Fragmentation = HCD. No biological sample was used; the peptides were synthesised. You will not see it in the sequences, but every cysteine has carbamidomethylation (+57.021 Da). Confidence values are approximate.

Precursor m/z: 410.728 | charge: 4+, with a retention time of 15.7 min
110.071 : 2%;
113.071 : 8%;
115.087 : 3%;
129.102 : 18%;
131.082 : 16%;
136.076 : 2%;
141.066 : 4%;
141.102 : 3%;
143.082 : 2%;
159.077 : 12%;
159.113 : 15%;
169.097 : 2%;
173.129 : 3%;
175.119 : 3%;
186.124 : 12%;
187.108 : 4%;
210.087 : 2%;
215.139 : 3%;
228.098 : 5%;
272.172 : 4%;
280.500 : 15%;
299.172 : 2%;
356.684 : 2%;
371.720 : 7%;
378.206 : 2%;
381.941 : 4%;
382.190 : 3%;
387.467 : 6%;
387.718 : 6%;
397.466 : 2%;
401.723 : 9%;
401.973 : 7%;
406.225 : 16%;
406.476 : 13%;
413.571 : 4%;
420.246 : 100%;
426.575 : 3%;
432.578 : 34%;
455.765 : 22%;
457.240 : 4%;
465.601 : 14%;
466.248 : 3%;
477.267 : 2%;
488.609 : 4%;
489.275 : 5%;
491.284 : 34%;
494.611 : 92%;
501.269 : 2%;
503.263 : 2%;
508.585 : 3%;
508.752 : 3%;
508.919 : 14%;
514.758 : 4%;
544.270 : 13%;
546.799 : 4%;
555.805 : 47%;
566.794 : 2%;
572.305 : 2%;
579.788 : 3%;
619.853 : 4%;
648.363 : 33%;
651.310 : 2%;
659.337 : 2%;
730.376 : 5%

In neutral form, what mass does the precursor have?
It comes to 1638.883 Da, via (m/z − 1.00728) × 4.

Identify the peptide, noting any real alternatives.
GTSVGKEAAPSQVRPR
Probability correct: 99%

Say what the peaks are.
ion	m/z
internal-AA-CO	115.087
a2	131.082
b2-H2O	141.066
internal-AP-CO	141.102
internal-AA	143.082
b2	159.077
internal-SV-CO	159.113
internal-AP	169.097
y1	175.119
internal-GK	186.124
internal-SV	187.108
b3-H2O	228.098
y2	272.172
y7+++	280.500
b8-H2O++	356.684
y6++	371.720
precursor-H2O++++	406.225
precursor-NH3++++	406.476
y11+++	413.571
y7++	420.246
y12+++	432.578
y8++	455.765
y13+++	465.601
y9++	491.284
y14+++	494.611
y10-H2O++	546.799
y10++	555.805
y11++	619.853
y12++	648.363
b7	659.337
b8	730.376

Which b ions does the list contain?
b2, b7 and b8.

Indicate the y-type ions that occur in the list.
y1, y2, y6, y7, y8, y9, y10, y11, y12, y13 and y14.

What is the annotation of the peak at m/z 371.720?
m/z 371.720 is identified as y6++, representing the last 6 residues (SQVRPR), charge 2+.

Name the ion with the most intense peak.
m/z 420.246 corresponds to y7++, i.e. the last 7 residues (PSQVRPR), charge 2+.